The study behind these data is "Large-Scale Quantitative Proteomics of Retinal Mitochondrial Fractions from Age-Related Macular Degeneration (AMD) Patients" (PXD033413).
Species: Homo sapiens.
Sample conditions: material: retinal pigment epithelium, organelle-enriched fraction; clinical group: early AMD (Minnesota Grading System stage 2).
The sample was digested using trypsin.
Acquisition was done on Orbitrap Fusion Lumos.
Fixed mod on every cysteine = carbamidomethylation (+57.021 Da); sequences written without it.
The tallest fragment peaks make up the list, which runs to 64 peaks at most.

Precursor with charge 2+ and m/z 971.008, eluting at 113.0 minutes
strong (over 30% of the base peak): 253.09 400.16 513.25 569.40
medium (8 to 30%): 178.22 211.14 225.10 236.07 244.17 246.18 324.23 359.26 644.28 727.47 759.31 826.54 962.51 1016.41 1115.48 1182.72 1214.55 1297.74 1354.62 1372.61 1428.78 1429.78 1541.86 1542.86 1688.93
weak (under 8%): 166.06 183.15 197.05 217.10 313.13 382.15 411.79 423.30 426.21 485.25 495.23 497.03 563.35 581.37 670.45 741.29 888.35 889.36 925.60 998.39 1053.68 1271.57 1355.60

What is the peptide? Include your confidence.
DHFLMDEQVVGTPLLVK
How sure: 0.99
Also possible: none close

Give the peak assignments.
- 183.15: internal PL-28
- 211.14: internal PL
- 225.10: a2
- 246.18: y2
- 253.09: b2
- 324.23: internal PLL
- 359.26: y3
- 382.15: b3-18
- 400.16: b3
- 423.30: internal PLLV
- 485.25: a4
- 495.23: b4-18
- 513.25: b4
- 569.40: y5
- 644.28: b5
- 670.45: y6
- 727.47: y7
- 759.31: b6
- 826.54: y8
- 888.35: b7
- 925.60: y9
- 998.39: b8-18
- 1016.41: b8
- 1115.48: b9
- 1182.72: y11
- 1214.55: b10
- 1271.57: b11
- 1297.74: y12
- 1355.60: b12-17
- 1428.78: y13
- 1429.78: y13 13C
- 1541.86: y14
- 1542.86: y14 13C
- 1688.93: y15

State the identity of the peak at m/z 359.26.
Peak m/z 359.26 -> y3: the last 3 residues (LVK), charge 1+.

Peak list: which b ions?
b2, b3, b4, b5, b6, b7, b8, b9, b10 and b11.